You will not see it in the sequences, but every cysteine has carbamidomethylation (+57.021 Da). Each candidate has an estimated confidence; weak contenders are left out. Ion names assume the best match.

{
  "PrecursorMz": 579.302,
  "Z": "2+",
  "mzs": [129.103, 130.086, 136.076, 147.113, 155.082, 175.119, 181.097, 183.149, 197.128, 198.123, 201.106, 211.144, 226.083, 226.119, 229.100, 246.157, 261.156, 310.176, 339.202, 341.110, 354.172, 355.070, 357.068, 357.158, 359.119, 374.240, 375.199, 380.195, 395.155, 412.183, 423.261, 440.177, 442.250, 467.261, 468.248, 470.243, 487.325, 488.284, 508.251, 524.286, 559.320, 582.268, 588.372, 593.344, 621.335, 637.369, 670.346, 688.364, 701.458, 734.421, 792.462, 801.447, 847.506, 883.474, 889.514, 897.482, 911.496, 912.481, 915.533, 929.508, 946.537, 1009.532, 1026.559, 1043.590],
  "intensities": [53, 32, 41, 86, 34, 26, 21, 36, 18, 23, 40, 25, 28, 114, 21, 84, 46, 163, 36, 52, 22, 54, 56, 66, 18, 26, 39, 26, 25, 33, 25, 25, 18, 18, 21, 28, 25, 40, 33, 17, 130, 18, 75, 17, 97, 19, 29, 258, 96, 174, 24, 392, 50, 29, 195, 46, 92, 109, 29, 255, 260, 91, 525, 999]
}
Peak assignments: 1026.559 [y9], 801.447 [y7], 688.364 [y6], 929.508 [y8], 559.320 [y5], 226.119 [internal PQ], 912.481 [y8-NH3], 911.496 [y8-H2O], 1009.532 [y9-NH3], 246.157 [y2], 357.158 [b3], 201.106 [a2], 488.284 [y4], 375.199 [y3], 339.202 [internal PQL], 670.346 [y6-H2O], 470.243 [b4], 175.119 [y1], 198.123 [internal PQ-CO], 468.248 [internal PQLE], 229.100 [b2], 442.250 [a4]
First choice: MPQLEALEAR - 99%
Modified residues: none | Molecular formula: C49H84N14O16S | Calculated mass: 1156.5910 Da | Intensity explained: 43% | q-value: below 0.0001 | Source protein: PAX3- and PAX7-binding protein 1-like (LOC113493051, A0A7E5VEA5) | Observed mass: 1156.589 Da | Residues whose order the peaks leave open: none

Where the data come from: Species in the dataset: Spodoptera frugiperda and Trichoplusia ni. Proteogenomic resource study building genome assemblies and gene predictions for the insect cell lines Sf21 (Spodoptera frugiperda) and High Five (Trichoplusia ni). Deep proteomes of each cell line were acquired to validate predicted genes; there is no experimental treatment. Conditions of this sample: strain: High Five; material: cells; extract: tryptic peptides, high pH reversed-phase prefractionated; method: MaxQuant Andromeda peak list, HCD FTMS. The sample was digested using trypsin. Charge deconvolution was applied to those fragments whose charge was readable.